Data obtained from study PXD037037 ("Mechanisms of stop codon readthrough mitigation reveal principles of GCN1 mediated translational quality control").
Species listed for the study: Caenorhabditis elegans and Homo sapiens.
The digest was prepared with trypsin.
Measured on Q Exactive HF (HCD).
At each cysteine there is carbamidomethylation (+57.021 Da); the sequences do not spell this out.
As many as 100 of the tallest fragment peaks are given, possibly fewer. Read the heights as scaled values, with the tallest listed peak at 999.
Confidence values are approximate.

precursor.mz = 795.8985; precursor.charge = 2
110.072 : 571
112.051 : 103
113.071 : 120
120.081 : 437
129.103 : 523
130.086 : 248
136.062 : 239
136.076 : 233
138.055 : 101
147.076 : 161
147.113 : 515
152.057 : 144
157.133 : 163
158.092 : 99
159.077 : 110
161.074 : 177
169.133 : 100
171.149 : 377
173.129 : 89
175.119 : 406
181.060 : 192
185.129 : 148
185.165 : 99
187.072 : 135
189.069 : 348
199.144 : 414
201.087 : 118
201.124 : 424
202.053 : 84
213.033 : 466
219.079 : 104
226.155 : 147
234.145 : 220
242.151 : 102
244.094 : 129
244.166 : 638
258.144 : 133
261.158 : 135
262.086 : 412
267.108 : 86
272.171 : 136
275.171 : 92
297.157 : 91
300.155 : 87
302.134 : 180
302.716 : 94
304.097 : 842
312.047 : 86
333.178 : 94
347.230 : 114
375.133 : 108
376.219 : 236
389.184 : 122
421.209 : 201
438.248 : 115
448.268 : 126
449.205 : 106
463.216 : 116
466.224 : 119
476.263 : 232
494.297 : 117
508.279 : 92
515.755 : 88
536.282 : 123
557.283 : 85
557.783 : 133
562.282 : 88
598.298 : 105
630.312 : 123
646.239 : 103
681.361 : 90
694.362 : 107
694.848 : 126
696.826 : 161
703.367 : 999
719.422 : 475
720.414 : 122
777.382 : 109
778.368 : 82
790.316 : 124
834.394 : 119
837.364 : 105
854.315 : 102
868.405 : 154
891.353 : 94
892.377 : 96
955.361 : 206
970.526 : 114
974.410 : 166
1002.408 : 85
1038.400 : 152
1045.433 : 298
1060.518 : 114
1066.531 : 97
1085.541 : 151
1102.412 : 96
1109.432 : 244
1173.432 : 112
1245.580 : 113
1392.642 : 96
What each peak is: y2 (244.166), immonium H (110.072), y1-H2O (129.103), y1 (147.113), y7 (719.422), immonium F (120.081), b2 (199.144), a2 (171.149), y1-NH3 (130.086), internal PALGH (476.263), y13++ (696.826), y11 (1085.541), y2-H2O (226.155), y4 (438.248), y10 (970.526), y12 (1245.580), internal ALG (242.151), y13 (1392.642)
Assignment: VVFCDGGHPALGHPK
Posterior probability: 0.99
Mods: only the fixed ones
Mass error: +3.2 ppm
Intensity explained: 29%
Backbone bonds with an ion: 8 of 14
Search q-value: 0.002
Protein match: Probable NADH dehydrogenase [ubiquinone] iron-sulfur protein 6, mitochondrial (nduf-6, Q19724)